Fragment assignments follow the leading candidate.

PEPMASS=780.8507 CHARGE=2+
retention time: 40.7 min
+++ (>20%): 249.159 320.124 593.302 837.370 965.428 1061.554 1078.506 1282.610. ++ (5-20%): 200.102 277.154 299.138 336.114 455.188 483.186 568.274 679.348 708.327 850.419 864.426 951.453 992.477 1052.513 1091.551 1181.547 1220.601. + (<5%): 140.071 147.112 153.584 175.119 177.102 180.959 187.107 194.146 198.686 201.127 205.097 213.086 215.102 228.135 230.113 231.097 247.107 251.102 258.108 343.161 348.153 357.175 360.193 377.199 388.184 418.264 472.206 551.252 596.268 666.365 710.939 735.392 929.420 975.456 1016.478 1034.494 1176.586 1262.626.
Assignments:
* 175.119 = y1
* 177.102 = a2
* 205.097 = b2
* 213.086 = DP internal
* 230.113 = QE-28 internal
* 258.108 = QE internal
* 320.124 = b3
* 455.188 = a4
* 483.186 = b4
* 568.274 = a5
* 593.302 = y5
* 596.268 = b5
* 708.327 = y6
* 837.370 = y7
* 965.428 = y8
* 1078.506 = y9
Rank 1: FGDYIQEDPSSFR, very strong, 99%
Formula: C70H97N17O24
Calculated monoisotopic mass: 1559.6892 Da
Backbone bonds with an ion: 8 of 12
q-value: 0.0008
Residues whose order the peaks leave open: F1-G2, P9-F12
Looks chimeric with: LYTETTDGSTIETK/2 at m/z 779.88, with y1 147.112, b2 277.154, y3 377.199, y9 951.453, y10 1052.513, y11 1181.547

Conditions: Species sampled: Arabidopsis thaliana. Proteolysis was carried out with trypsin.